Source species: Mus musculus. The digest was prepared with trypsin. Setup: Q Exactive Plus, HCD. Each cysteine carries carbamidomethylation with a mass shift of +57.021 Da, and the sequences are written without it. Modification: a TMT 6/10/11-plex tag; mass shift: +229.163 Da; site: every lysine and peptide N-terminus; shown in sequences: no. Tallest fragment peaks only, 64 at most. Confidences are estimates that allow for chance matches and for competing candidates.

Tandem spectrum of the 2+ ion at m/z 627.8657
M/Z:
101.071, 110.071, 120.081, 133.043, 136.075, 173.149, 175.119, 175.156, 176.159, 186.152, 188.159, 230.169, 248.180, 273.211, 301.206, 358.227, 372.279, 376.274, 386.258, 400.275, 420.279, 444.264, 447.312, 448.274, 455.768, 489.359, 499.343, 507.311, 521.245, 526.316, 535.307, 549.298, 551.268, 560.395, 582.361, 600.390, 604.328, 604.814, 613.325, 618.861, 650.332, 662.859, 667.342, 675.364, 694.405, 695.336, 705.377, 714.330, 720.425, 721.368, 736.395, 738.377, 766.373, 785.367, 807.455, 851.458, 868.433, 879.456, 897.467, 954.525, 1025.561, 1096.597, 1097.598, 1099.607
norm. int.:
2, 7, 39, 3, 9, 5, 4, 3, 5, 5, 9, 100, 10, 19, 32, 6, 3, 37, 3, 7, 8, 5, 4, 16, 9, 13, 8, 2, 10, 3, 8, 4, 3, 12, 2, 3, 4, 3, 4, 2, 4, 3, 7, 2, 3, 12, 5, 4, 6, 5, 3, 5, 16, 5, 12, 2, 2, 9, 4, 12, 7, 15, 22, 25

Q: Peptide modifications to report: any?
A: Modifications to report: none.

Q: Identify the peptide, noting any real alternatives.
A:
- AFSCALK: 99%

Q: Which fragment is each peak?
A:
  376.274 y1 +K
  489.359 y2 +L
  560.395 y3 +A
  720.425 y4 +C
  807.455 y5 +S
  954.525 y6 +F
  301.206 b1 +A
  448.274 b2 +F
  535.307 b3 +S
  695.336 b4 +C
  766.373 b5 +A
  879.456 b6 +L
  273.211 a1
  420.279 a2
  507.311 a3
  667.342 a4
  738.377 a5
  851.458 a6
  618.861 prec-H2O++
  120.081 F immonium
  133.043 C(cam) immonium
  230.169 intact tag

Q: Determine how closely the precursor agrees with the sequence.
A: Error -3.1 ppm vs. calculated m/z 627.8677.

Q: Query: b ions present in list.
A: b1, b2, b3, b4, b5 and b6.

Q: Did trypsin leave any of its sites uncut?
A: There are none.